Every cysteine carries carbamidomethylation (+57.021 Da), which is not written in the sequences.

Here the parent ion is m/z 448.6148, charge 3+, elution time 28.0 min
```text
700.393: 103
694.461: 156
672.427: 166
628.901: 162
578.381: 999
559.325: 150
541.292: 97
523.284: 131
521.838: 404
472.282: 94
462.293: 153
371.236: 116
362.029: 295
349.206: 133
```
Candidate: STLTRIPLLTTK, probability 99%
Formula: C60H110N16O18 | Calculated monoisotopic mass: 1342.8184 Da | Intensity explained: 69% | Backbone bonds with an ion: 7 of 11 | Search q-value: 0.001 | Measured neutral mass: 1342.823 Da | Order not fixed by the main ion series: T4-R5, P7-L8, T10-K12
Identified fragments:
578.381,y10++
521.838,y9++
672.427,y6+
628.901,y11++
462.293,y4+
559.325,b5+
349.206,y3+

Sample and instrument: The sample was sourced from Arabidopsis thaliana. Strep-Tactin XT affinity purification, SDS-PAGE, 6 gel slices per lane, in-gel trypsin digestion, nanoLC C18 100 min gradient, Q Exactive data-dependent MS/MS. Sample conditions: material: rosette leaf, StrepTactin affinity eluate. Protease used: trypsin. The instrument in this experiment was Q Exactive.